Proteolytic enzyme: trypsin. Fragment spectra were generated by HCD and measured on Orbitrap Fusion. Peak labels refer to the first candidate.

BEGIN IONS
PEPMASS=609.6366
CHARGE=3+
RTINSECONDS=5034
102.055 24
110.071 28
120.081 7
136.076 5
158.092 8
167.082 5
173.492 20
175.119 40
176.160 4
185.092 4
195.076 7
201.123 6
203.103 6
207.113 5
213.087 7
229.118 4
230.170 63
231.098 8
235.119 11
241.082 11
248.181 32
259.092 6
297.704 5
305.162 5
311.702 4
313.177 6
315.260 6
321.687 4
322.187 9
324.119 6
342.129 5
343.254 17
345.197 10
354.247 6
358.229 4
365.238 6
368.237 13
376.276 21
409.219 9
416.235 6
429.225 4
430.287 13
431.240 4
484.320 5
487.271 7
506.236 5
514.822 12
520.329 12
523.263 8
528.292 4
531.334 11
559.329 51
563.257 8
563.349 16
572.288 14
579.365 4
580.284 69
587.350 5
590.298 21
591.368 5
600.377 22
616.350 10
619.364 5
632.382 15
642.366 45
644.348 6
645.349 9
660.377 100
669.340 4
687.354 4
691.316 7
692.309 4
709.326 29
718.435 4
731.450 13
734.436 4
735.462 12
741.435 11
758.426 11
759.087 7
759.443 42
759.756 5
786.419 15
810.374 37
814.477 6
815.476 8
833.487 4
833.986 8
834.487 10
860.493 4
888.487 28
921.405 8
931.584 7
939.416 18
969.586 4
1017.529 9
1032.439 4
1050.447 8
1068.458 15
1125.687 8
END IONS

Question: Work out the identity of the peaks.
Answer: y1 +R 175.119, y2 +F 322.187, y3 +S 409.219, y4 +N 523.263, y5 +G 580.284, y6 +E 709.326, y7 +T 810.374, y8 +E 939.416, y9 +E 1068.458, b1 +(+229.16)-L 343.254, b2 +S 430.287, b3 +E 559.329, b4 +T 660.377, b5 +V 759.443, b6 +E 888.487, b7 +E 1017.529, y1-NH3 158.092, y2-NH3 305.162, y4-NH3 506.236, y5-NH3 563.257, y6-H2O 691.316, y8-H2O 921.405, y9-H2O 1050.447, b4-H2O 642.366, b5-H2O 741.435, a1 315.260, a3 531.334, a4 632.382, a5 731.450, a6 860.493, int. TV 201.123, int. ET-CO 203.103, int. ET-H2O 213.087, int. VE 229.118, int. ET 231.098, int. EE-H2O 241.082, int. EE 259.092, imm E 102.055, imm F 120.081, intact tag 230.170

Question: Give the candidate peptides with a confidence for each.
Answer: (+229.16)-LSETVEETEGNSFR, probability 99%

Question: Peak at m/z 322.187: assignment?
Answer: The peak at m/z 322.187 comes from y2, that is, the last 2 residues (FR), charge 1+.

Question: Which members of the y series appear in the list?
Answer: y1, y2, y3, y4, y5, y6, y7, y8 and y9.

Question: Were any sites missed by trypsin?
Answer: Missed cleavages: none.

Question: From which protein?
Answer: Titin (A0A480SN35), residues 3722 to 3735; number of other genes with the same peptide: 4.